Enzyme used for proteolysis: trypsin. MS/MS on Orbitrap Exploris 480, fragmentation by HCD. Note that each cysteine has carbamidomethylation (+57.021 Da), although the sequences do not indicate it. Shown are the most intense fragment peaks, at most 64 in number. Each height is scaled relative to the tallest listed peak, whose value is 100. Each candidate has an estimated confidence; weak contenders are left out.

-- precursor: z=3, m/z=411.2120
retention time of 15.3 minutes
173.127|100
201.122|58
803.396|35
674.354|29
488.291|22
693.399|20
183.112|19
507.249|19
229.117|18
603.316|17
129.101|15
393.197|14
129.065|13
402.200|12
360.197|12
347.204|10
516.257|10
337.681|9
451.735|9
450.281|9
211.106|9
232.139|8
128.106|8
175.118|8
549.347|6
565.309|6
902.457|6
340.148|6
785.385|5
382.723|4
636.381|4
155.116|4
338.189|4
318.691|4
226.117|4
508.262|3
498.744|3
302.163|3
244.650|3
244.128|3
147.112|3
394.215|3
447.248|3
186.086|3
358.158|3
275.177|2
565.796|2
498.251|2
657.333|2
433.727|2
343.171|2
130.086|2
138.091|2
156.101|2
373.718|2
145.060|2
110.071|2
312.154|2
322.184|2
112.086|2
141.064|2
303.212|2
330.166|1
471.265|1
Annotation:
- R-NH3 immonium, 112.086
- a2, 173.127
- y1, 175.118
- b2-H2O, 183.112
- internal QG, 186.086
- b2, 201.122
- internal VE-H2O, 211.106
- internal VE, 229.117
- y2, 232.139
- internal DK, 244.128
- y4 2+, 244.650
- y5 2+, 302.163
- b3-H2O, 312.154
- b3, 330.166
- y6 2+, 337.681
- internal EVE-H2O, 340.148
- y3-NH3, 343.171
- internal EVE, 358.158
- y3, 360.197
- y7-H2O 2+, 393.197
- y7 2+, 402.200
- y8 2+, 451.735
- y4-NH3, 471.265
- y4, 488.291
- y9-H2O 2+, 507.249
- y9 2+, 516.257
- y10 2+, 565.796
- y5, 603.316
- y6-NH3, 657.333
- y6, 674.354
- y7-H2O, 785.385
- y7, 803.396
- y8, 902.457
Best match: TVEVEADKQGR (0.99)
Theoretical neutral mass: 1230.6204 Da
Error: -5.1 ppm
Matched intensity: 75%
Backbone bonds with an ion: 10 of 10
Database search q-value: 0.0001
Order taken from the database: none